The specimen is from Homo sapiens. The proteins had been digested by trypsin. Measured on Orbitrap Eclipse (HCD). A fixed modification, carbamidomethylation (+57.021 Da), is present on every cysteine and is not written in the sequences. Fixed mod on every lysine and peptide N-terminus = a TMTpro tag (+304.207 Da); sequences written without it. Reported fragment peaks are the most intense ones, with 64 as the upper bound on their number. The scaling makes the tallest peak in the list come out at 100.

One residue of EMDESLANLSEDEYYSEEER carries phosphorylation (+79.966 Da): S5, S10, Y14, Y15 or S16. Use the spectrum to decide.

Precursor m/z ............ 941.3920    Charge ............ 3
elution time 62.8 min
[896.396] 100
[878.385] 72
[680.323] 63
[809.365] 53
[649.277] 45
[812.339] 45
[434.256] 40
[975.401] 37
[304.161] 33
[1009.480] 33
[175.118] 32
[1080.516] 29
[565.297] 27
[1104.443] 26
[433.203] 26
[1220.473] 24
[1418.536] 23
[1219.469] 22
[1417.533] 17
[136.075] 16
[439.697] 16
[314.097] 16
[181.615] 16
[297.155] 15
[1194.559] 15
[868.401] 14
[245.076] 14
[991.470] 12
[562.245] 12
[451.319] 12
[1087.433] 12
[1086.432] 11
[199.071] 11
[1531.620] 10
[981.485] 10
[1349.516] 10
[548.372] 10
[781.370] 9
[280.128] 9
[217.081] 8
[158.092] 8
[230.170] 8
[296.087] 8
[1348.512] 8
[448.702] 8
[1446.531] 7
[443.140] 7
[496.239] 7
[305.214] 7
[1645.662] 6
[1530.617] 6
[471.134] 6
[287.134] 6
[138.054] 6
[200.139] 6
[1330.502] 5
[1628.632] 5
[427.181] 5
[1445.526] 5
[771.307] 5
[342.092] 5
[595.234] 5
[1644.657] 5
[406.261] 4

Judged by y7 at 975.401, y8 at 1104.443 and y9 at 1219.469, the fit is to S10 and not to Y14. Fits S10, not S5: b5 at 896.396, b6 at 1009.480 and b7 at 1080.516. The signal assigned to y6 at 812.339, y7 at 975.401 and y8 at 1104.443 is compatible with S10 and not with Y15. Position of the modification: S10. Written out: EMDESLANLS[+79.9663]EDEYYSEEER.

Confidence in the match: 0.99
Explained peaks:
y1 175.12
y2 304.16
y3 433.20
y4 562.25
y5 649.28
y6 812.34
y7 975.40
y8 1104.44
y9 1219.47
y10 1348.51
b1 434.26
b2 565.30
b3 680.32
b4 809.37
b5 896.40
b6 1009.48
b7 1080.52
b8 1194.56
y1-NH3 158.09
y2-NH3 287.13
y8-H2O 1086.43
y10-H2O 1330.50
y11-H3PO4 1417.53
y12-H3PO4 1530.62
y13-H3PO4 1644.66
b5-H2O 878.39
b6-H2O 991.47
a1 406.26
a4 781.37
a5 868.40
a6 981.49
internal-ES-H2O 199.07
internal-ES 217.08
internal-DE 245.08
immonium Y 136.08
cleaved tag 305.21
y8-H2O+i 1087.43
y9+i 1220.47
y10+i 1349.52
y11-H3PO4+i 1418.54
y12-H3PO4+i 1531.62
y13-H3PO4+i 1645.66